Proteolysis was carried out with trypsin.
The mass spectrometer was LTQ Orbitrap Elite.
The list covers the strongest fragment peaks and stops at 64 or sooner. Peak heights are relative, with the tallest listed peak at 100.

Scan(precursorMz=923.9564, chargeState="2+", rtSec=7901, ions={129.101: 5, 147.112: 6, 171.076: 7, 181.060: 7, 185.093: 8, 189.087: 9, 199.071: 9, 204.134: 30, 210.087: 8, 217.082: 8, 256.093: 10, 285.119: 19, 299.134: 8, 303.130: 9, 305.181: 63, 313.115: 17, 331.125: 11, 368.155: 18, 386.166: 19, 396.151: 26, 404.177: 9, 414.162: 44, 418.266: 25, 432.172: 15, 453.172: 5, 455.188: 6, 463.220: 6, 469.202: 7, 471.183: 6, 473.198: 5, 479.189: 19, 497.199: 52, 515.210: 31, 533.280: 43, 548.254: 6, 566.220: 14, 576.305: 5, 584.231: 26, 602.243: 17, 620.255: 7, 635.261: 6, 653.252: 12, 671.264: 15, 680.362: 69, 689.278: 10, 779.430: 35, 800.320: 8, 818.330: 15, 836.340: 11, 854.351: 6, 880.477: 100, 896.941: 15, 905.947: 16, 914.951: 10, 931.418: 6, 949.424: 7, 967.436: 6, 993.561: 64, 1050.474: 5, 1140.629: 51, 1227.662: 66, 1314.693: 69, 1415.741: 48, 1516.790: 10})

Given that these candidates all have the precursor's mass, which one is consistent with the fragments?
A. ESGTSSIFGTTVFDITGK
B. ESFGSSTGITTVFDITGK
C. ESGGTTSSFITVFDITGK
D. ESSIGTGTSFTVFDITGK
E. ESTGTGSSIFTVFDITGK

The answer is C, ESGGTTSSFITVFDITGK. For the b and y ions, the match counts are 9 for A, 9 for B, 19 for C, 9 for D and 13 for E.

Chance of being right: 0.99
Labelled peaks: y1 147.112, y2 204.134, y3 305.181, y4 418.266, y6 680.362, y7 779.430, y8 880.477, y9 993.561, y10 1140.629, y11 1227.662, y12 1314.693, y13 1415.741, y14 1516.790, b2 217.082, b4 331.125, b5 432.172, b7 620.255, b9 854.351, b10 967.436, y1-H2O 129.101, b2-H2O 199.071, b3-H2O 256.093, b4-H2O 313.115, b5-H2O 414.162, b6-H2O 515.210, b7-H2O 602.243, b8-H2O 689.278, b9-H2O 836.340, b10-H2O 949.424, b11-H2O 1050.474, a2 189.087, a4 303.130, a5 404.177, parent-H2O 2+ 914.951, internal TVFD 463.220